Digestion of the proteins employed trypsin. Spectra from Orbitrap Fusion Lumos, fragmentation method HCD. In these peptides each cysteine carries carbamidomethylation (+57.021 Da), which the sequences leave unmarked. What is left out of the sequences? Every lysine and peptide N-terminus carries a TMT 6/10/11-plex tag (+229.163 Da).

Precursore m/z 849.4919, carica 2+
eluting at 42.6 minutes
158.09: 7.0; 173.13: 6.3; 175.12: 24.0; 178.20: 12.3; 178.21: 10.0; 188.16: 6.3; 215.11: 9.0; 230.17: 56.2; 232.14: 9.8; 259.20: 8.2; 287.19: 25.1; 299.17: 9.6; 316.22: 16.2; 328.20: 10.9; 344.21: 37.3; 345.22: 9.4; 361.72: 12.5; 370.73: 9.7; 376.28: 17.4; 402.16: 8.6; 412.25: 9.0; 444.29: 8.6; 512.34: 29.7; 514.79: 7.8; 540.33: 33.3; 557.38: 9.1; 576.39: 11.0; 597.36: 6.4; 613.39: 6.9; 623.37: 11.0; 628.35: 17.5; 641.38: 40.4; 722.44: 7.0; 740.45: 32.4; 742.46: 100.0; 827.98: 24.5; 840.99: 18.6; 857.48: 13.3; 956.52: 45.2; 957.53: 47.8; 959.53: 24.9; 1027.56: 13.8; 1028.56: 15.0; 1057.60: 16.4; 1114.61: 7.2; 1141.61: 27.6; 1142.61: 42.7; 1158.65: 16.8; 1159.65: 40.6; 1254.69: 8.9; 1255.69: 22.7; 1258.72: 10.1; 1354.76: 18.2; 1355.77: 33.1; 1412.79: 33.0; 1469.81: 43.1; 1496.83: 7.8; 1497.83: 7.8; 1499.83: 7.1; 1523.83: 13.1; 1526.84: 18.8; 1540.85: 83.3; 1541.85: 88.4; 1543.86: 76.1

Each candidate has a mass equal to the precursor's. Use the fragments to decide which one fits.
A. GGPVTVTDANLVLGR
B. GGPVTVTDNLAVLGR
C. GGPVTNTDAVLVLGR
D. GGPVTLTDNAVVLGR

Best fit: A
Matching b and y ions: 19 for A, 16 for B, 14 for C and 12 for D.

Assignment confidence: very strong
Identified fragments: 158.09 is y1-NH3 | 175.12 is y1 | 215.11 is y2-NH3 | 230.17 is tag ion | 232.14 is y2 | 259.20 is a1 | 287.19 is b1 | 299.17 is ANL internal | 316.22 is a2 | 328.20 is y3-NH3 | 344.21 is b2 | 345.22 is y3 | 402.16 is TDAN internal | 444.29 is y4 | 512.34 is a4 | 540.33 is b4 | 557.38 is y5 | 613.39 is a5 | 623.37 is b5-H2O | 641.38 is b5 | 722.44 is b6-H2O | 740.45 is b6 | 742.46 is y7 | 857.48 is y8 | 956.52 is b8 | 957.53 is b8 13C | 1027.56 is b9 | 1028.56 is b9 13C | 1057.60 is y10 | 1141.61 is b10 | 1158.65 is y11 | 1254.69 is b11 | 1354.76 is y13